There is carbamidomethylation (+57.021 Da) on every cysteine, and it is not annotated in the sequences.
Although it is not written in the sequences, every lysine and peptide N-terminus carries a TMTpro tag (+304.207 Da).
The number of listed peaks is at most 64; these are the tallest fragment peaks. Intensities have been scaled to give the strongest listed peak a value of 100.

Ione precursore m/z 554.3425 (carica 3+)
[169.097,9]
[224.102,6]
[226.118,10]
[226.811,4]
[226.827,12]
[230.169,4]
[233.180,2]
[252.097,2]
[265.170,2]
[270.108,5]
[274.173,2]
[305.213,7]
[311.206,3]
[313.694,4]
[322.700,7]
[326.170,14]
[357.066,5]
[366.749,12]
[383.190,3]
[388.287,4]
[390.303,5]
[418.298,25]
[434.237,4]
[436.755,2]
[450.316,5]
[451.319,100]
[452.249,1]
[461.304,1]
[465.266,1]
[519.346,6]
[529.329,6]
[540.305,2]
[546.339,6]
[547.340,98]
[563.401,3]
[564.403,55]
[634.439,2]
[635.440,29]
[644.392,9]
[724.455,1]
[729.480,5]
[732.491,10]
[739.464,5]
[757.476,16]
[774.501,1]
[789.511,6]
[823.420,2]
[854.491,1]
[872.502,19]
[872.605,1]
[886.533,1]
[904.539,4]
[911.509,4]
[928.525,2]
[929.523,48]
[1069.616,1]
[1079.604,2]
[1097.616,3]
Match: LEPLDGPALK [75%] or LEPLDGPAIK [20%]
Leucine and isoleucine cannot be told apart here.
Observed mass: 1660.006 Da
Peak assignments under the best match: 451.319 (y1+) | 564.403 (y2+) | 635.440 (y3+) | 732.491 (y4+) | 366.749 (y4++) | 789.511 (y5+) | 904.539 (y6+) | 418.298 (b1+) | 547.340 (b2+) | 644.392 (b3+) | 757.476 (b4+) | 872.502 (b5+) | 929.523 (b6+) | 1097.616 (b8+) | 886.533 (y6-H2O+) | 529.329 (b2-H2O+) | 739.464 (b4-H2O+) | 854.491 (b5-H2O+) | 911.509 (b6-H2O+) | 1079.604 (b8-H2O+) | 390.303 (a1+) | 519.346 (a2+) | 729.480 (a4+) | 1069.616 (a8+) | 169.097 (internal PA) | 226.118 (internal GPA) | 270.108 (internal DGP) | 326.170 (internal PLD) | 383.190 (internal PLDG) | 305.213 (whole tag)

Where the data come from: The sample material stems from Bdellovibrio bacteriovorus HD100. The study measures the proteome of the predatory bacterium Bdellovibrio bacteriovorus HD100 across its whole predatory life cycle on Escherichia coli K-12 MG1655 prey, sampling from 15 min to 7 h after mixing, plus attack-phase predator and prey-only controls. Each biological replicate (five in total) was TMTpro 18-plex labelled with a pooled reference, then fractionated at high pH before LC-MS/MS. Sample conditions: strain: HD100 and K-12 MG1655; material: cell pellet; genotype: wild type; medium: Ca/HEPES buffer. The peptides come from proteins digested with trypsin. Instrument: Orbitrap Fusion Lumos.